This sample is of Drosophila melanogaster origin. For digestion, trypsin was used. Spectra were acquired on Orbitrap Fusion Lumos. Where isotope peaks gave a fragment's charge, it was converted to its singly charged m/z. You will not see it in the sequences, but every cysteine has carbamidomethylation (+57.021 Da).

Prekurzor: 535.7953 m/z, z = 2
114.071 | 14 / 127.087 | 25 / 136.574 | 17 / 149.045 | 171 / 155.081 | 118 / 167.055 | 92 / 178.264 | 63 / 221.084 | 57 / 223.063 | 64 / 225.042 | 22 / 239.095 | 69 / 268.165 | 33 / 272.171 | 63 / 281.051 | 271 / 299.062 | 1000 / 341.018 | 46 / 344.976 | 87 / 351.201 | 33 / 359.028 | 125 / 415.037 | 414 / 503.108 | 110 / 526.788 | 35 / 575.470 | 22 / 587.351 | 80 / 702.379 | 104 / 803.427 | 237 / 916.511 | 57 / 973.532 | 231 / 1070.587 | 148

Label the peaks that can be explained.
272.17 -> y2 +PR; 587.35 -> y5 +TTI; 702.38 -> y6 +D; 803.43 -> y7 +T; 916.51 -> y8 +L; 973.53 -> y9 +G; 155.08 -> b2 +PG; 268.17 -> b3 +L; 351.20 -> b4-H2O; 127.09 -> a2; 526.79 -> precursor-H2O++; 1070.59 -> precursor

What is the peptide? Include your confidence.
  PGLTDTTIPR (confident)

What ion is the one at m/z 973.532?
The annotation at m/z 973.532 is y9, which stands for the last 9 residues (GLTDTTIPR), charge 1+.

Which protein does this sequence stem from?
Small ribosomal subunit protein eS6 (RpS6, P29327), residues 122 to 131; it is shared, with other genes numbering 1.

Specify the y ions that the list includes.
y2, y5, y6, y7, y8 and y9.